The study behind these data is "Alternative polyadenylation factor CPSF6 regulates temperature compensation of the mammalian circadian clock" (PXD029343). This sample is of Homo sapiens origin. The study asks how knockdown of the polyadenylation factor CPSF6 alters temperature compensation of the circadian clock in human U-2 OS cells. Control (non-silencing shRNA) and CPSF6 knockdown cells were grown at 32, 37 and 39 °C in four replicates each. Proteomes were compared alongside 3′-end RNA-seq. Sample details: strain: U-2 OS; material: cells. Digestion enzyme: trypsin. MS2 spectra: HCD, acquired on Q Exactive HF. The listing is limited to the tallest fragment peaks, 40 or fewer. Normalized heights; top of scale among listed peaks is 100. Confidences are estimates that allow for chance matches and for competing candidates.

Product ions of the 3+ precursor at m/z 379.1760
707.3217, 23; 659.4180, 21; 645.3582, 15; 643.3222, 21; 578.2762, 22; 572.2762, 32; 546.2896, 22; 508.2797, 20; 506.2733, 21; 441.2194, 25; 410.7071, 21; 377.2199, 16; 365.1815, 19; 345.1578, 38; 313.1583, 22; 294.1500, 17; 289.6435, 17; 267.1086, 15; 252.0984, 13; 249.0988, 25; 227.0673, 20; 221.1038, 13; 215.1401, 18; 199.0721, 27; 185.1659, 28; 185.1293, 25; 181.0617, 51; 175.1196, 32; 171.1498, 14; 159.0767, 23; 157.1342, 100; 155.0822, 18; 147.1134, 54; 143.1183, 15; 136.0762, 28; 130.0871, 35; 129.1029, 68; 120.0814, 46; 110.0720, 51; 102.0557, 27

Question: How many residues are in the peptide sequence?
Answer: Its length is 9 residues.

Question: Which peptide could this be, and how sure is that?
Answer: EDAIEHFM[Oxidation]K [99%]

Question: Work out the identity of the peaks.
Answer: {"129.1029": "y1-H2O", "147.1134": "y1", "110.0720": "imm. H", "120.0814": "imm. F", "345.1578": "y5-H2O²⁺", "130.0871": "y1-NH3", "102.0557": "a1", "441.2194": "y3", "707.3217": "y5", "578.2762": "y4", "643.3222": "y5-CH4SO", "410.7071": "y6²⁺", "227.0673": "b2-H2O", "294.1500": "y2", "289.6435": "y4²⁺", "377.2199": "y3-CH4SO"}

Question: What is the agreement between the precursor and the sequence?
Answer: Error in ppm: +4.1 (calculated m/z 379.1745).

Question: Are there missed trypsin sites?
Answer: No missed cleavages.

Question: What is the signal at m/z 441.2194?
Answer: The peak at m/z 441.2194 belongs to y3, i.e. the last 3 residues (FMK), charge 1+.